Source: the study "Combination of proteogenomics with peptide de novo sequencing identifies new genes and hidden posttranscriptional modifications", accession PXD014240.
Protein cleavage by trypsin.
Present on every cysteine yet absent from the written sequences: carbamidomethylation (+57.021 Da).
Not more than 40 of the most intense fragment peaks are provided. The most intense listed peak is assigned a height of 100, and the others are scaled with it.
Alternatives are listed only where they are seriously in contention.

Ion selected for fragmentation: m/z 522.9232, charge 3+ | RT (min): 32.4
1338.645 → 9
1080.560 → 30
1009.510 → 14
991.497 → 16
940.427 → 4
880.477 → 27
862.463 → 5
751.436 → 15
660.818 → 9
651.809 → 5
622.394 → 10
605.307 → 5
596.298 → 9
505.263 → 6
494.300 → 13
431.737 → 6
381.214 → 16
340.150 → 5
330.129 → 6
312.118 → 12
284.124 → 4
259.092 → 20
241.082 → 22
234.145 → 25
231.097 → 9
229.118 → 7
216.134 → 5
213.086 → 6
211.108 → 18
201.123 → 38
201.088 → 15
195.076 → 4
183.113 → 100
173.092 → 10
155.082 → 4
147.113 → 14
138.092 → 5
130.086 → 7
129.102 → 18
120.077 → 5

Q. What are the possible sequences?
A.
1. EVEEAEEEKLFSK: firm

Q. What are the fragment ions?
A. [(201.123, "a2"), (1080.560, "y9"), (880.477, "y7"), (234.145, "y2"), (241.082, "internal EE-H2O"), (259.092, "internal EE"), (211.108, "b2-H2O"), (129.102, "y1-H2O"), (381.214, "y3"), (201.088, "internal EA"), (751.436, "y6"), (147.113, "y1"), (494.300, "y4"), (312.118, "internal EEA-H2O"), (622.394, "y5"), (173.092, "internal EA-CO"), (596.298, "y10-H2O^2"), (660.818, "y11-H2O^2"), (231.097, "internal EE-CO"), (1338.645, "y11"), (130.086, "y1-NH3"), (229.118, "b2"), (330.129, "internal EEA"), (431.737, "y7-H2O^2"), (505.263, "y8^2"), (862.463, "y7-H2O"), (216.134, "y2-H2O"), (340.150, "b3-H2O"), (605.307, "y10^2")]

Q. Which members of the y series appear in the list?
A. y1, y2, y3, y4, y5, y6, y7, y8, y9, y10 and y11.

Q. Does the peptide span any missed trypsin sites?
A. The count is 1, after K9.

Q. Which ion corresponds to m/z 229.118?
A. Ion b2 is the peak at m/z 229.118: the first 2 residues (EV), charge 1+.